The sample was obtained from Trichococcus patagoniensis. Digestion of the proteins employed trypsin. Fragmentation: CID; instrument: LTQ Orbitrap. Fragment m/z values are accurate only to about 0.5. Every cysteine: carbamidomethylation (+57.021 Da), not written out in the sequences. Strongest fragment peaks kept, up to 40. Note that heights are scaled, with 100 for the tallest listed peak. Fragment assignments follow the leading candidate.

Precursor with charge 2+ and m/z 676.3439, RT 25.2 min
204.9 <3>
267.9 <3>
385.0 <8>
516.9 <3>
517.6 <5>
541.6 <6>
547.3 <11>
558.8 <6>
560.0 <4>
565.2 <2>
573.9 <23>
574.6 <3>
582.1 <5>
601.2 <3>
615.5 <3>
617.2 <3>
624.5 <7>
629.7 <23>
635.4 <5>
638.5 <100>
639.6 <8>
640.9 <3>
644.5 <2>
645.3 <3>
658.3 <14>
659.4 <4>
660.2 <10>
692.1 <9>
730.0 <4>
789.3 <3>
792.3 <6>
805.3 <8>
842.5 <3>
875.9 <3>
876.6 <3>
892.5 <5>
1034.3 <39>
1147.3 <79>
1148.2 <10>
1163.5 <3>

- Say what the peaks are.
  204.9,y2+ +EG
692.1,y7+
805.3,y8+ +I
547.3,b5+
660.2,b6+ +I
1034.3,b10+
517.6,b10++
1147.3,b11+ +I
638.5,b12++ +E
629.7,b12-H2O++
1148.2,b11+ isotope

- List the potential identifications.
  KAM[Oxidation]SIITDSAIEG, 99%

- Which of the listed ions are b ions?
  b5, b6, b10, b11 and b12.

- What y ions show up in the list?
  y2, y7 and y8.